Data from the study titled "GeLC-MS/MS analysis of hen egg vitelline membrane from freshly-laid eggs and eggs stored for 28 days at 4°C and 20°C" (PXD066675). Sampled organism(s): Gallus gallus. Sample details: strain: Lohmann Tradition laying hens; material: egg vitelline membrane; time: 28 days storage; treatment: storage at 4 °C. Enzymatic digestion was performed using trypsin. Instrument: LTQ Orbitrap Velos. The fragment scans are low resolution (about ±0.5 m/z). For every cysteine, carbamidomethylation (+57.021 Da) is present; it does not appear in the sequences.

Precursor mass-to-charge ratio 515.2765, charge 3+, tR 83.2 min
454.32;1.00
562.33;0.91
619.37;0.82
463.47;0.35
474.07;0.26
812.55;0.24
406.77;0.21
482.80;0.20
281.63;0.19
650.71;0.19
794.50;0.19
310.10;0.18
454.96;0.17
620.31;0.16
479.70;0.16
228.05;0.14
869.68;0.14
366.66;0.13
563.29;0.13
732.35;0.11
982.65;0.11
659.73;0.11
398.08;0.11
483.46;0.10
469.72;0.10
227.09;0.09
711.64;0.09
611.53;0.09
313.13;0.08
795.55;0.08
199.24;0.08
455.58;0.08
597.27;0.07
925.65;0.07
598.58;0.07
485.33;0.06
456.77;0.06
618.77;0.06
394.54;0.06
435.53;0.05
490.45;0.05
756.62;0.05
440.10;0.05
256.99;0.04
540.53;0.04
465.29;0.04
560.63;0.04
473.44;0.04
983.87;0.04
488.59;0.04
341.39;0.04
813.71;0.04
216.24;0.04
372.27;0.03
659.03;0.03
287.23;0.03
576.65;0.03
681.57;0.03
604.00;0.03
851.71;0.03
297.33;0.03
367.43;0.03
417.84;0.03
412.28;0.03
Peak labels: 562.33 is y5 | 281.63 is y5^2 | 619.37 is y6 | 732.35 is y7 | 366.66 is y7^2 | 474.07 is y9^2 | 659.73 is y13^2 | 341.39 is b3 | 412.28 is b4 | 483.46 is b5 | 812.55 is b8 | 406.77 is b8^2 | 925.65 is b9 | 463.47 is b9^2 | 982.65 is b10 | 794.50 is b8-H2O | 454.32 is b9-H2O^2 | 199.24 is a2 | 563.29 is y5 iso1 | 620.31 is y6 iso1 | 795.55 is b8-H2O iso1 | 813.71 is b8 iso1
Likeliest peptide: LINAADLTLGP(+15.99)AACK
P(correct): 60%
Measured neutral mass: 1542.808 Da